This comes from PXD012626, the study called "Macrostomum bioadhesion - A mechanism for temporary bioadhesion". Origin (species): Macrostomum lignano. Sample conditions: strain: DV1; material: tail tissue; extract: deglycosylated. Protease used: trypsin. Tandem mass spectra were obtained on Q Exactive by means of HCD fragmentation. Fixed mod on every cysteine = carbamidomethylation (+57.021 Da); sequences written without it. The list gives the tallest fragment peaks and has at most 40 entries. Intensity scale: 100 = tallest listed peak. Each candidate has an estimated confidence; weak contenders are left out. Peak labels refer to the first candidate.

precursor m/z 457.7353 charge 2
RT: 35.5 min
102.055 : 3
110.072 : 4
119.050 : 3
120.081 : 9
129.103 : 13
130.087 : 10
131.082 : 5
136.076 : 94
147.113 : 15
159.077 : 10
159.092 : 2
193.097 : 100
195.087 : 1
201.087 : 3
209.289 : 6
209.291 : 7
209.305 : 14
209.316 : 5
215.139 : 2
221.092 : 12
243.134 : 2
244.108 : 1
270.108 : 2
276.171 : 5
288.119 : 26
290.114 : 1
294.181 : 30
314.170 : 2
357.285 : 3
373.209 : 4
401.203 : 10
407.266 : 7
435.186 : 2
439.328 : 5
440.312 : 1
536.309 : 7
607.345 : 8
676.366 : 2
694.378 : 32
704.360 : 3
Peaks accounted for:
y1: 147.113
y2: 294.181
y3: 407.266
y4: 536.309
y5: 607.345
y6: 694.378
b2: 221.092
y1-H2O: 129.103
y1-NH3: 130.087
y2-H2O: 276.171
y6-H2O: 676.366
b3-H2O: 290.114
a2: 193.097
SA-CO internal: 131.082
SA internal: 159.077
AE internal: 201.087
EI-CO internal: 215.139
EI internal: 243.134
SAE-H2O internal: 270.108
SAE internal: 288.119
AEI internal: 314.170
SAEI internal: 401.203
E immonium: 102.055
F immonium: 120.081
Y immonium: 136.076
Possible peptides:
1) GYSAEIFK (prob. 0.99)
Precursor error: +1.7 ppm; Matched intensity: 87%; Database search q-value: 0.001; Neutral mass: 913.456 Da